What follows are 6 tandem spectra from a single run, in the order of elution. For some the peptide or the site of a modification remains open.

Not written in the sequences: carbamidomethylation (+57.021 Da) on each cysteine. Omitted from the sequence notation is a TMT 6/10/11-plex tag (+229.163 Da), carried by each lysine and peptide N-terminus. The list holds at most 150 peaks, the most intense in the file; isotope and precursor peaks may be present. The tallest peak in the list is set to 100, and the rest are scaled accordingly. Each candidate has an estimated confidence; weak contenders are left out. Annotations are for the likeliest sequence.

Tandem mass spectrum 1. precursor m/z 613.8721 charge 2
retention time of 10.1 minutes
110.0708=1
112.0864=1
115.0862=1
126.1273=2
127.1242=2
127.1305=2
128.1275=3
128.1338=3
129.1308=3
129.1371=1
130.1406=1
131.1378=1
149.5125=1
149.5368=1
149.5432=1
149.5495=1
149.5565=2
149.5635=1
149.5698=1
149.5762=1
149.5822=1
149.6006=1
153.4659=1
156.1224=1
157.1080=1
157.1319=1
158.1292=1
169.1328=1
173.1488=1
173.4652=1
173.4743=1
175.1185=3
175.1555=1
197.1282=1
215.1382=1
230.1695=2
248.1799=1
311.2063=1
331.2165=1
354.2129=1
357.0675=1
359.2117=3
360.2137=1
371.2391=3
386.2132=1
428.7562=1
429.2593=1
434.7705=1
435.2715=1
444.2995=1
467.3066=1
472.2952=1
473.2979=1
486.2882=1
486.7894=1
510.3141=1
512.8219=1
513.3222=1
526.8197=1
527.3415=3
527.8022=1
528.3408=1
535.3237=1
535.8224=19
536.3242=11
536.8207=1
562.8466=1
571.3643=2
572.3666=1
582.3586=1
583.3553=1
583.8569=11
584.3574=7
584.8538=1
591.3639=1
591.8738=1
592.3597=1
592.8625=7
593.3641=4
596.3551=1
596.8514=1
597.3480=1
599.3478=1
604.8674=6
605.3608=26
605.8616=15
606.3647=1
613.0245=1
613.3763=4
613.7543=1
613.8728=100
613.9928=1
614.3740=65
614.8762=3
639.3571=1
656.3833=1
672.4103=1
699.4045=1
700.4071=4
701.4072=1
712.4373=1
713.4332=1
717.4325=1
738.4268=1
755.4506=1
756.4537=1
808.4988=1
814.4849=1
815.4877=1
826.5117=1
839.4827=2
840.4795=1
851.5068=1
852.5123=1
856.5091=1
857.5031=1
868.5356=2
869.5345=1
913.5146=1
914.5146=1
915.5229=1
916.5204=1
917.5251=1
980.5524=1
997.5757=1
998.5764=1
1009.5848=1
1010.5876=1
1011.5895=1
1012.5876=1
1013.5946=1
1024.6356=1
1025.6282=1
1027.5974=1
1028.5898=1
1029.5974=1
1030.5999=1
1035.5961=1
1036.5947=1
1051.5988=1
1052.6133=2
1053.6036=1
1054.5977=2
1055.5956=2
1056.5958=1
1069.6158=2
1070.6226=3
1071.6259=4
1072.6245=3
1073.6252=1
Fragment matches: {"112.0864": "imm R-NH3", "126.1273": "reporter ion", "127.1242": "reporter ion", "127.1305": "reporter ion", "128.1275": "reporter ion", "128.1338": "reporter ion", "129.1308": "reporter ion", "129.1371": "reporter ion", "130.1406": "reporter ion", "131.1378": "reporter ion", "157.1080": "y1-H2O+", "169.1328": "internal PV-CO", "175.1185": "y1+", "197.1282": "internal PV", "230.1695": "cleaved tag", "331.2165": "a1+", "354.2129": "y3-NH3+", "359.2117": "b1+", "360.2137": "b1+ isotope", "371.2391": "y3+", "428.7562": "b5++", "429.2593": "b5++ isotope", "434.7705": "y7++", "435.2715": "y7++ isotope", "444.2995": "a2+", "472.2952": "b2+", "473.2979": "b2+ isotope", "510.3141": "y4-NH3+", "526.8197": "b7++", "527.3415": "y4+", "528.3408": "y4+ isotope", "571.3643": "b3+", "572.3666": "b3+ isotope", "604.8674": "parent-H2O++", "605.3608": "parent-NH3++", "605.8616": "parent-NH3++ isotope", "606.3647": "parent-NH3++ 2nd isotope", "613.8728": "parent++", "614.3740": "parent++ isotope", "614.8762": "parent++ 2nd isotope", "639.3571": "y5-NH3+", "656.3833": "y5+", "672.4103": "a4+", "700.4071": "b4+", "701.4072": "b4+ isotope", "738.4268": "y6-NH3+", "755.4506": "y6+", "756.4537": "y6+ isotope", "839.4827": "b5-NH3+", "840.4795": "b5-NH3+ isotope", "851.5068": "y7-NH3+", "852.5123": "y7-NH3+ isotope", "856.5091": "b5+", "868.5356": "y7+", "869.5345": "y7+ isotope", "1035.5961": "b7-NH3+", "1036.5947": "b7-NH3+ isotope"}
Possible sequences:
  EIVERPVR (confidence 0.99)
Intensity explained: 68%
From protein: DUF8035 domain-containing protein (CTHT_0014550, G0S1R6)
Protein's organism: Chaetomium thermophilum

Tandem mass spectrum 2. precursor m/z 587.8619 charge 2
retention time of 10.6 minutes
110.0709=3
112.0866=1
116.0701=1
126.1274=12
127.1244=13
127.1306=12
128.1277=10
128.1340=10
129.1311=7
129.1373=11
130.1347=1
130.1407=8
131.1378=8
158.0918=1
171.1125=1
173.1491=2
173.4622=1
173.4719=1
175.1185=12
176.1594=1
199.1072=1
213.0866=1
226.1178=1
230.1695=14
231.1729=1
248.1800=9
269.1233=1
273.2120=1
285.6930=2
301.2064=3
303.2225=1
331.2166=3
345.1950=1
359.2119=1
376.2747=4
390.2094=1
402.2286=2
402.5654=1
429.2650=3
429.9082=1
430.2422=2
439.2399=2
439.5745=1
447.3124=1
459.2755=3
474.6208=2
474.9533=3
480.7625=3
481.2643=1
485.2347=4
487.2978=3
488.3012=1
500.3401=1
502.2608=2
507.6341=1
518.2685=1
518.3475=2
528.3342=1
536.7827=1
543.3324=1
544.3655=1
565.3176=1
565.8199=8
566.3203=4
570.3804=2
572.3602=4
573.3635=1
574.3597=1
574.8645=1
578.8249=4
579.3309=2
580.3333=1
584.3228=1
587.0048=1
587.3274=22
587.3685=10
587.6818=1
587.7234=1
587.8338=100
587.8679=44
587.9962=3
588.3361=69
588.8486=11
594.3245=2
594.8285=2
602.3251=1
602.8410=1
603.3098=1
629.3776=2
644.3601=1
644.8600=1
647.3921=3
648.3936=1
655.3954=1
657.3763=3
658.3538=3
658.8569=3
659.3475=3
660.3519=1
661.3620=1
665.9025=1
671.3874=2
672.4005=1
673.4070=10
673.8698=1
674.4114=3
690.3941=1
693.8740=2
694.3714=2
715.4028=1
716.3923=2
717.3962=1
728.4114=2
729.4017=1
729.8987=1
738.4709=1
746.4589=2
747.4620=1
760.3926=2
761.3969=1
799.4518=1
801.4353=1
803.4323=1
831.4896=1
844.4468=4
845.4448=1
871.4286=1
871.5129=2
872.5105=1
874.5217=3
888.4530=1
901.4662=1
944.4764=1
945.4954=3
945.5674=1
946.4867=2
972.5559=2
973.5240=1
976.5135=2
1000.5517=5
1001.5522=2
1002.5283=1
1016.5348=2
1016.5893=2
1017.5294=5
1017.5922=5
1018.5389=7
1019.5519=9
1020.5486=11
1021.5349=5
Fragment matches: {"126.1274": "reporter ion", "127.1244": "reporter ion", "127.1306": "reporter ion", "128.1277": "reporter ion", "128.1340": "reporter ion", "129.1311": "reporter ion", "129.1373": "reporter ion", "130.1347": "reporter ion", "130.1407": "reporter ion", "131.1378": "reporter ion", "230.1695": "cleaved tag", "231.1729": "cleaved tag isotope", "273.2120": "a1+", "301.2064": "b1+", "376.2747": "y1+", "429.2650": "b2+", "447.3124": "y2+", "500.3401": "a3+", "518.3475": "y3+", "528.3342": "b3+", "629.3776": "y4-H2O+", "647.3921": "y4+", "648.3936": "y4+ isotope", "657.3763": "b4+", "728.4114": "b5+", "746.4589": "y5+", "747.4620": "y5+ isotope", "799.4518": "b6+", "874.5217": "y6+"}
Possible sequences:
  AQVEAAK (confidence 0.90)
Intensity explained: 22%
From protein: Putative SCP160 protein (CTHT_0044100, G0S906)
Protein's organism: Chaetomium thermophilum
Probable second peptide in the scan: TQLTPTER/2 at m/z 587.83, with y1+ 175.1185, b2+ 459.2755, y4+ 502.2608, b3+ 572.3602, y5+ 603.3098, b4+ 673.4070, y6+ 716.3923, y7+ 844.4468, b6+ 871.5129, b7+ 1000.5517

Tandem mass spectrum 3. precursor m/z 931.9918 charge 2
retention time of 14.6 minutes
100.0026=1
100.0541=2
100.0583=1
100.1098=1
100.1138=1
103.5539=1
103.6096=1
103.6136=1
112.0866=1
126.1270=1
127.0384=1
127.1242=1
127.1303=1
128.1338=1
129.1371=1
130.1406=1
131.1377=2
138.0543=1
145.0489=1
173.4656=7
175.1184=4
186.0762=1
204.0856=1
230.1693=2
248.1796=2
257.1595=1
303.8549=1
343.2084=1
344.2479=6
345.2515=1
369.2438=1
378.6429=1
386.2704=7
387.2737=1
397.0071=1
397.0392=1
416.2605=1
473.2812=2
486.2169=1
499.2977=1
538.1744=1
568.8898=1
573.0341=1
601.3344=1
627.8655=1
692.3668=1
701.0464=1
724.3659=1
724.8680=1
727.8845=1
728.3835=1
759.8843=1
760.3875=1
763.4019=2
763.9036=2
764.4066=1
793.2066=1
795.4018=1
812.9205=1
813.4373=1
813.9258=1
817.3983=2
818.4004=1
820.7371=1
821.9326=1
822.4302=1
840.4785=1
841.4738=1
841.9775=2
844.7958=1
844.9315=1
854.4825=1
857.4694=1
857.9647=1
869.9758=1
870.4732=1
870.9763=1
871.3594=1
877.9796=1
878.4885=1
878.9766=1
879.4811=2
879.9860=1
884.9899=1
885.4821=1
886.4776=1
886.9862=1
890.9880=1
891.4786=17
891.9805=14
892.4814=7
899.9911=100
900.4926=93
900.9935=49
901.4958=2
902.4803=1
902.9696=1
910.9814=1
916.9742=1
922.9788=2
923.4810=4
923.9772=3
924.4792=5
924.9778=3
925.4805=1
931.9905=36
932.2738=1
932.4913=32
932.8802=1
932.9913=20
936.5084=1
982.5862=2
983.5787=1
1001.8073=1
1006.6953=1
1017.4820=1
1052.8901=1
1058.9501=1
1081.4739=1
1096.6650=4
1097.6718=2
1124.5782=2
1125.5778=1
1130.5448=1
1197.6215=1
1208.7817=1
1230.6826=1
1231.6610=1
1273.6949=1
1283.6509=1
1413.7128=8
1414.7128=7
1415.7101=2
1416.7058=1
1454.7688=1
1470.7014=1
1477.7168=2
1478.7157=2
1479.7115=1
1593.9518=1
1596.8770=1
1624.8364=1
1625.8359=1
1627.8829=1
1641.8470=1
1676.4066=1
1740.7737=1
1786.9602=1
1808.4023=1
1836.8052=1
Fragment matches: {"112.0866": "imm R-NH3", "126.1270": "reporter ion", "127.1242": "reporter ion", "127.1303": "reporter ion", "128.1338": "reporter ion", "129.1371": "reporter ion", "130.1406": "reporter ion", "131.1377": "reporter ion", "175.1184": "y1+", "230.1693": "cleaved tag", "257.1595": "y2-NH3+", "386.2704": "b1+", "387.2737": "b1+ isotope", "416.2605": "y4+", "499.2977": "y5-CH4SO+", "724.3659": "b11++", "724.8680": "b11++ isotope", "759.8843": "b12++", "760.3875": "b12++ isotope", "795.4018": "b13++", "817.3983": "y8-CH4SO+", "818.4004": "y8-CH4SO+ isotope", "844.9315": "b14++", "899.9911": "parent-CH4SO++", "900.4926": "parent-CH4SO++ isotope", "900.9935": "parent-CH4SO++ 2nd isotope", "901.4958": "parent-CH4SO++ 3rd isotope", "922.9788": "parent-H2O++", "923.4810": "parent-NH3++", "923.9772": "parent-NH3++ isotope", "924.4792": "parent-NH3++ 2nd isotope", "924.9778": "parent-NH3++ 3rd isotope", "931.9905": "parent++", "932.4913": "parent++ isotope", "932.9913": "parent++ 2nd isotope", "982.5862": "b7+", "1017.4820": "y10-CH4SO+", "1081.4739": "y10+", "1283.6509": "b10-NH3+", "1413.7128": "y14-CH4SO+", "1414.7128": "y14-CH4SO+ isotope", "1415.7101": "y14-CH4SO+ 2nd isotope", "1416.7058": "y14-CH4SO+ 3rd isotope", "1454.7688": "b12-CH4SO+", "1477.7168": "y14+", "1478.7157": "y14+ isotope", "1479.7115": "y14+ 2nd isotope"}
Possible sequences:
  RPVSIAEACSM(+15.99)AAVR (confidence 0.60)

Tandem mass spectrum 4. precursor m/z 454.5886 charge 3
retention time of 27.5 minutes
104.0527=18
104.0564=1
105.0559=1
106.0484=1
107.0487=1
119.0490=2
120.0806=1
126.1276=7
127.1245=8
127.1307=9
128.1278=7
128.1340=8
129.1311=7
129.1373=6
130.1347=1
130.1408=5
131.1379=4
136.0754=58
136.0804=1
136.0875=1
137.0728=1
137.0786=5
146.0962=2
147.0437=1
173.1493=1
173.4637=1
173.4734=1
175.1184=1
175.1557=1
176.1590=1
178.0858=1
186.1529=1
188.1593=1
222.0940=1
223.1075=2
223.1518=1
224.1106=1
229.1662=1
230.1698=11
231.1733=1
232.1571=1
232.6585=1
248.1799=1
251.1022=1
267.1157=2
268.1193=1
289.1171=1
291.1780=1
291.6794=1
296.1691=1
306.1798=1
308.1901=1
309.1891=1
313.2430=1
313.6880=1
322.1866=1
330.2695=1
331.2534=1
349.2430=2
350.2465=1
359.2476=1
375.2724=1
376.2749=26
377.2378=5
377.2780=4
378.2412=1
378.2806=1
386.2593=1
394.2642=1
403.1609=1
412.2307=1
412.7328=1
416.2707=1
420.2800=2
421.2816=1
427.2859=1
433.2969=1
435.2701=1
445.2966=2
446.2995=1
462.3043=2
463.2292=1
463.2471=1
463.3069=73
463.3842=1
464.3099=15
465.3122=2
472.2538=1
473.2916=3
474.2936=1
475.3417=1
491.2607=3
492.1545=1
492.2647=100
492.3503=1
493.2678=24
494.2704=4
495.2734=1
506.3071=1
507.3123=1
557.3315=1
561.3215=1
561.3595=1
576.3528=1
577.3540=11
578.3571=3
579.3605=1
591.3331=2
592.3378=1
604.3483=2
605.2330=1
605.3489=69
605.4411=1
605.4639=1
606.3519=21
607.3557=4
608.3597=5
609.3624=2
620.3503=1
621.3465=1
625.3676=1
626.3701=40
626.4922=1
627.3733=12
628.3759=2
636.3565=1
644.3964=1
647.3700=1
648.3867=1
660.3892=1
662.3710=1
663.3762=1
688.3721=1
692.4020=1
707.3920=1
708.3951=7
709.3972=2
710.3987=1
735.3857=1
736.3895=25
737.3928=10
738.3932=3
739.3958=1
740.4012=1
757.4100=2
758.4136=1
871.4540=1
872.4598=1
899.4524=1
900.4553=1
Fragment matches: {"104.0527": "imm M", "105.0559": "imm M isotope", "120.0806": "imm F", "126.1276": "reporter ion", "127.1245": "reporter ion", "127.1307": "reporter ion", "128.1278": "reporter ion", "128.1340": "reporter ion", "129.1311": "reporter ion", "129.1373": "reporter ion", "130.1347": "reporter ion", "130.1408": "reporter ion", "131.1379": "reporter ion", "136.0754": "imm Y", "223.1075": "internal YS-CO", "223.1518": "y2-H2O++", "224.1106": "internal YS-CO isotope", "230.1698": "cleaved tag", "231.1733": "cleaved tag isotope", "232.1571": "y2++", "232.6585": "y2++ isotope", "251.1022": "internal YS", "313.6880": "y3++", "349.2430": "a1+", "350.2465": "a1+ isotope", "359.2476": "y1-NH3+", "376.2749": "y1+", "377.2378": "b1+", "377.2780": "y1+ isotope", "378.2412": "b1+ isotope", "378.2806": "y1+ 2nd isotope", "445.2966": "y2-H2O+", "446.2995": "y2-H2O+ isotope", "463.3069": "y2+", "464.3099": "y2+ isotope", "465.3122": "y2+ 2nd isotope", "492.2647": "b2+", "493.2678": "b2+ isotope", "494.2704": "b2+ 2nd isotope", "495.2734": "b2+ 3rd isotope", "577.3540": "a3+", "578.3571": "a3+ isotope", "579.3605": "a3+ 2nd isotope", "605.3489": "b3+", "606.3519": "b3+ isotope", "607.3557": "b3+ 2nd isotope", "608.3597": "y3-H2O+", "609.3624": "y3-H2O+ isotope", "626.3701": "y3+", "627.3733": "y3+ isotope", "628.3759": "y3+ 2nd isotope", "708.3951": "a4+", "709.3972": "a4+ isotope", "710.3987": "a4+ 2nd isotope", "736.3895": "b4+", "737.3928": "b4+ isotope", "738.3932": "b4+ 2nd isotope", "739.3958": "y4-H2O+", "740.4012": "y4-H2O+ isotope", "757.4100": "y4+", "758.4136": "y4+ isotope", "871.4540": "a5+", "872.4598": "a5+ isotope", "899.4524": "b5+", "900.4553": "b5+ isotope"}
Possible sequences:
  FDLMYSK (confidence 0.99)
Intensity explained: 92%

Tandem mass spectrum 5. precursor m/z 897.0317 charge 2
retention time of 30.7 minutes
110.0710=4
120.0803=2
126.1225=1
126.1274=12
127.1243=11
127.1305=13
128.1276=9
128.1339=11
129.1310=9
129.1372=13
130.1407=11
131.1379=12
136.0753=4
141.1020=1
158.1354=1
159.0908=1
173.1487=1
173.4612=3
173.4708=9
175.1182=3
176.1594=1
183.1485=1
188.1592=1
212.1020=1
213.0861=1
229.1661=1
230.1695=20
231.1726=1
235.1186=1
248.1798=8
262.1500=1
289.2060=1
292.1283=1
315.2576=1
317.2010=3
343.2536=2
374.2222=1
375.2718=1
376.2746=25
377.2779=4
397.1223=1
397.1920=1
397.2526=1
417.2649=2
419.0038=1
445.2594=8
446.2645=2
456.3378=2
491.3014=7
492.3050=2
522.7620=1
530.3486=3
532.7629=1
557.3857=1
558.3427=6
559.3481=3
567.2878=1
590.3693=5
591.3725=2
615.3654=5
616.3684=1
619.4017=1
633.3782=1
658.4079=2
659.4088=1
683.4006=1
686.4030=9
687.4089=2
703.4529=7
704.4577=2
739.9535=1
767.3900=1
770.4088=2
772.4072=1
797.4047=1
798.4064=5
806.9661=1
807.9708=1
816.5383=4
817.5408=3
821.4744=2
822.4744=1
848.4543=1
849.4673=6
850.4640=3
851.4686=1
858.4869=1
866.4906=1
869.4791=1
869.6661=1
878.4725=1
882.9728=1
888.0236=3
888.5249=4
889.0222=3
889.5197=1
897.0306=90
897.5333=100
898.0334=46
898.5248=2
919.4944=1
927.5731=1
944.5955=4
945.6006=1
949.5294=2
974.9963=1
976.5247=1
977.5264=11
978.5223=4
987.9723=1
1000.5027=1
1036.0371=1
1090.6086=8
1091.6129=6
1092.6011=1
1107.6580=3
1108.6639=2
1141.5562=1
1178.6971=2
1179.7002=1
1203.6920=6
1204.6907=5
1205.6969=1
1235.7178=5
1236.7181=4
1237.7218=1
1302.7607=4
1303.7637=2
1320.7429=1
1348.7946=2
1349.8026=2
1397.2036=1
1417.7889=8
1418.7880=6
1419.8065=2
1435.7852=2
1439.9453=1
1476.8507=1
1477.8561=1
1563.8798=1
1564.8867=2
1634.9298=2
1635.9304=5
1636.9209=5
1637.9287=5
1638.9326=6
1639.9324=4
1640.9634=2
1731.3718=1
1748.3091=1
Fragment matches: {"126.1225": "reporter ion", "126.1274": "reporter ion", "127.1243": "reporter ion", "127.1305": "reporter ion", "128.1276": "reporter ion", "128.1339": "reporter ion", "129.1310": "reporter ion", "129.1372": "reporter ion", "130.1407": "reporter ion", "131.1379": "reporter ion", "136.0753": "imm Y", "230.1695": "cleaved tag", "231.1726": "cleaved tag isotope", "289.2060": "a1+", "292.1283": "internal YQ", "317.2010": "b1+", "374.2222": "b2+", "376.2746": "y1+", "377.2779": "y1+ isotope", "417.2649": "a3+", "445.2594": "b3+", "446.2645": "b3+ isotope", "491.3014": "y2+", "492.3050": "y2+ isotope", "530.3486": "a4+", "558.3427": "b4+", "559.3481": "b4+ isotope", "590.3693": "y3+", "591.3725": "y3+ isotope", "615.3654": "b5+", "616.3684": "b5+ isotope", "658.4079": "a6+", "659.4088": "a6+ isotope", "686.4030": "b6+", "687.4089": "b6+ isotope", "703.4529": "y4+", "704.4577": "y4+ isotope", "816.5383": "y5+", "817.5408": "y5+ isotope", "821.4744": "a7+", "822.4744": "a7+ isotope", "849.4673": "b7+", "850.4640": "b7+ isotope", "851.4686": "b7+ 2nd isotope", "888.0236": "parent-H2O++", "888.5249": "parent-NH3++", "889.0222": "parent-NH3++ isotope", "889.5197": "parent-NH3++ 2nd isotope", "897.0306": "parent++", "897.5333": "parent++ isotope", "898.0334": "parent++ 2nd isotope", "927.5731": "y6-NH3+", "944.5955": "y6+", "945.6006": "y6+ isotope", "949.5294": "a8+", "977.5264": "b8+", "978.5223": "b8+ isotope", "1090.6086": "b9+", "1091.6129": "b9+ isotope", "1107.6580": "y7+", "1108.6639": "y7+ isotope", "1178.6971": "y8+", "1179.7002": "y8+ isotope", "1203.6920": "b10+", "1204.6907": "b10+ isotope", "1205.6969": "b10+ 2nd isotope", "1235.7178": "y9+", "1236.7181": "y9+ isotope", "1237.7218": "y9+ 2nd isotope", "1302.7607": "b11+", "1303.7637": "b11+ isotope", "1348.7946": "y10+", "1349.8026": "y10+ isotope", "1417.7889": "b12+", "1418.7880": "b12+ isotope", "1476.8507": "y12+", "1477.8561": "y12+ isotope"}
Possible sequences:
  SGALGAYQLLVDK (confidence 0.99)
Intensity explained: 83%
From protein: Mediator of RNA polymerase II transcription subunit 4 (MED4, G0S7Z4)
Protein's organism: Chaetomium thermophilum

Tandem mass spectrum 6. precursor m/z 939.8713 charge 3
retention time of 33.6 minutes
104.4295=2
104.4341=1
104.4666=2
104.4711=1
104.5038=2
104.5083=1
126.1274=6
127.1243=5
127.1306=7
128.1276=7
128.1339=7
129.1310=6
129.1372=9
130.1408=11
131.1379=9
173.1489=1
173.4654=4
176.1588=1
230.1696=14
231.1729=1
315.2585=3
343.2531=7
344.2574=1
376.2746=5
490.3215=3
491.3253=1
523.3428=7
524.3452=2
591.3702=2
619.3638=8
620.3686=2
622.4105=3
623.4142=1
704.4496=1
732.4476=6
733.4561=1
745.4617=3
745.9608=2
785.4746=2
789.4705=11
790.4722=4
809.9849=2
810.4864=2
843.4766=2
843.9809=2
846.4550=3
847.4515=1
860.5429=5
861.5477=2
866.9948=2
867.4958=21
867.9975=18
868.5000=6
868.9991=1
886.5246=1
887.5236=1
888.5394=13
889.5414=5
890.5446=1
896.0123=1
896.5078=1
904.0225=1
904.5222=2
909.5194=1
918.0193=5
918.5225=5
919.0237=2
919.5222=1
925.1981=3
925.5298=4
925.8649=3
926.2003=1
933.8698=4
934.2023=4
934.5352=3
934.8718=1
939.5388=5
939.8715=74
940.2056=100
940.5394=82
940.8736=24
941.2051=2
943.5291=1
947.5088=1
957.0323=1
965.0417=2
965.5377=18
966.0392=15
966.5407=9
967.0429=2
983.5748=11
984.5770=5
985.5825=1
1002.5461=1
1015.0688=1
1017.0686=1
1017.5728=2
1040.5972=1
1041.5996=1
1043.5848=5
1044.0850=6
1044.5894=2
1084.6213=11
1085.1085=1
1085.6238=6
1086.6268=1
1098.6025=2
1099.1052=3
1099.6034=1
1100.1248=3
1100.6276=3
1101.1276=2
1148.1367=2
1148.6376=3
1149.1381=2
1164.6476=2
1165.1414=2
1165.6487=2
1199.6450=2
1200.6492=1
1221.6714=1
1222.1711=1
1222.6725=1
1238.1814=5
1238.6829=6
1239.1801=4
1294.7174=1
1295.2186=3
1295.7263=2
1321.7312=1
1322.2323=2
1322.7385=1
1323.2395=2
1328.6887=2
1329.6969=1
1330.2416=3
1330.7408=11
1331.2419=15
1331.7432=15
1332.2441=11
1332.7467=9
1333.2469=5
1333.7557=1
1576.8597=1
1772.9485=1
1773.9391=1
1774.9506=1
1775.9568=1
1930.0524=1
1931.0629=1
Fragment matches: {"126.1274": "reporter ion", "127.1243": "reporter ion", "127.1306": "reporter ion", "128.1276": "reporter ion", "128.1339": "reporter ion", "129.1310": "reporter ion", "129.1372": "reporter ion", "130.1408": "reporter ion", "131.1379": "reporter ion", "230.1696": "cleaved tag", "231.1729": "cleaved tag isotope", "315.2585": "a1+", "343.2531": "b1+", "344.2574": "b1+ isotope", "376.2746": "y1+", "490.3215": "b2+", "491.3253": "b2+ isotope", "523.3428": "y2+", "524.3452": "y2+ isotope", "591.3702": "a3+", "619.3638": "b3+", "620.3686": "b3+ isotope", "622.4105": "y3+", "623.4142": "y3+ isotope", "704.4496": "a4+", "732.4476": "b4+", "733.4561": "b4+ isotope", "745.4617": "b9++", "745.9608": "b9++ isotope", "785.4746": "y4+", "789.4705": "b5+", "790.4722": "b5+ isotope", "809.9849": "b10++", "810.4864": "b10++ isotope", "843.4766": "y10++", "843.9809": "y10++ isotope", "846.4550": "internal PFKED", "847.4515": "internal PFKED isotope", "860.5429": "a6+", "861.5477": "a6+ isotope", "867.4958": "b11++", "867.9975": "b11++ isotope", "868.5000": "b11++ 2nd isotope", "868.9991": "b11++ 3rd isotope", "886.5246": "y5+", "887.5236": "y5+ isotope", "888.5394": "b6+", "889.5414": "b6+ isotope", "890.5446": "b6+ 2nd isotope", "918.0193": "b12++", "918.5225": "b12++ isotope", "919.0237": "b12++ 2nd isotope", "919.5222": "b12++ 3rd isotope", "933.8698": "parent-H2O+++", "934.2023": "parent-H2O+++ isotope", "934.5352": "parent-H2O+++ 2nd isotope", "934.8718": "parent-H2O+++ 3rd isotope", "939.8715": "parent+++", "940.2056": "parent+++ isotope", "940.5394": "parent+++ 2nd isotope", "940.8736": "parent+++ 3rd isotope", "957.0323": "y12-NH3++", "965.5377": "y12++", "966.0392": "y12++ isotope", "966.5407": "y12++ 2nd isotope", "967.0429": "y12++ 3rd isotope", "983.5748": "y6+", "984.5770": "y6+ isotope", "985.5825": "y6+ 2nd isotope", "1015.0688": "y13++", "1017.0686": "b14++", "1017.5728": "b14++ isotope", "1043.5848": "y14++", "1044.0850": "y14++ isotope", "1044.5894": "y14++ 2nd isotope", "1084.6213": "y7+", "1085.6238": "y7+ isotope", "1086.6268": "y7+ 2nd isotope", "1098.6025": "b15++", "1099.1052": "b15++ isotope", "1099.6034": "b15++ 2nd isotope", "1100.1248": "y15++", "1100.6276": "y15++ isotope", "1101.1276": "y15++ 2nd isotope", "1148.1367": "b16++", "1148.6376": "b16++ isotope", "1149.1381": "b16++ 2nd isotope", "1164.6476": "y16++", "1165.1414": "y16++ isotope", "1165.6487": "y16++ 2nd isotope", "1199.6450": "y8+", "1200.6492": "y8+ isotope", "1221.6714": "b17++", "1222.1711": "b17++ isotope", "1222.6725": "b17++ 2nd isotope", "1238.1814": "y17++", "1238.6829": "y17++ isotope", "1239.1801": "y17++ 2nd isotope", "1328.6887": "y9+", "1329.6969": "y9+ isotope", "1930.0524": "y12+", "1931.0629": "y12+ isotope"}
Possible sequences:
  LFELGVPFKEDTPTYVFK (confidence 0.99)
Intensity explained: 84%
From protein: Peroxidase (CTHT_0054130, G0SBM7)
Protein's organism: Chaetomium thermophilum

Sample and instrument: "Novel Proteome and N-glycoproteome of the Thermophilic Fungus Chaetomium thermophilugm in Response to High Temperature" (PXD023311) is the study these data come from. The sample analysed here came from Thermochaetoides thermophila. Conditions of this sample: strain: CGMCC 3.17990; material: mycelium; medium: CCM medium; time: 3 days growth; temperature: 30, 50 and 55 °C mixed in one TMT set; fraction: 16. The protein sample was treated with trypsin for digestion. Instrument used: Q Exactive Plus. Fragmentation used: HCD.